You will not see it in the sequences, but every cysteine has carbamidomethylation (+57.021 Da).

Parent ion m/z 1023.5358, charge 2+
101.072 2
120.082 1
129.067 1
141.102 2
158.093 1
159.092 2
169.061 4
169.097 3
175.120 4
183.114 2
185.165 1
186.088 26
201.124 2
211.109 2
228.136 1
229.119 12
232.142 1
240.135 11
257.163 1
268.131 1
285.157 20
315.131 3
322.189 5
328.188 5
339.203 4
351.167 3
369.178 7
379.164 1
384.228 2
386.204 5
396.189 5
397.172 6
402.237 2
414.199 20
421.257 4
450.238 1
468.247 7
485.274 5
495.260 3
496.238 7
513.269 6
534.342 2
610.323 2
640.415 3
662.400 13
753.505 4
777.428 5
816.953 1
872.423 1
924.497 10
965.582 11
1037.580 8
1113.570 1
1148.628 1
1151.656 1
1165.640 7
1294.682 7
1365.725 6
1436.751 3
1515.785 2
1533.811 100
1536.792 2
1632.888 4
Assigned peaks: y1 +R 175.120 | y2 +F 322.189 | y3 +V 421.257 | y4 +I 534.342 | y5 +Q 662.400 | y6 +D 777.428 | y7 +F 924.497 | y8 +L 1037.580 | y9 +Q 1165.640 | y10 +E 1294.682 | y11 +A 1365.725 | y12 +A 1436.751 | y13 +P 1533.811 | y14 +V 1632.888 | b2 +GQ 186.088 | b3 +V 285.157 | b4 +E 414.199 | b5 +V 513.269 | b6 +P 610.323 | b2-NH3 169.061 | b3-NH3 268.131 | b4-H2O 396.189 | b4-NH3 397.172 | b5-H2O 495.260 | b5-NH3 496.238 | a2 158.093 | a3 257.163 | a4 386.204 | a5 485.274 | int(PA-CO) 141.102 | int(PA) 169.097 | int(VE-CO) 201.124 | int(VE-H2O) 211.109 | int(QV) 228.136 | int(VE) 229.119 | int(PAA) 240.135 | int(VEV) 328.188 | int(VPAA) 339.203 | int(PAAE) 369.178 | imm(Q) 101.072 | imm(F) 120.082
ID: GQVEVPAAEQLFDQIVFR (confidence 99%)
Mods: none
Chemical formula: C93H144N24O28
Monoisotopic mass: 2045.0582 Da
Matched intensity: 86%
Organism: Trypanosoma brucei
Observed mass: 2045.057 Da
Residues whose order the peaks leave open: G1-Q2

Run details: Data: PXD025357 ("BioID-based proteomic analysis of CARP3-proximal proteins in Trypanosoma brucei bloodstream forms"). This one is from Trypanosoma brucei. Experimental condition: material: cells; time: bloodstream form. Digestion protease: trypsin. Measurements were performed with Q Exactive as the instrument. Note that fragments of known charge are reported as if singly charged.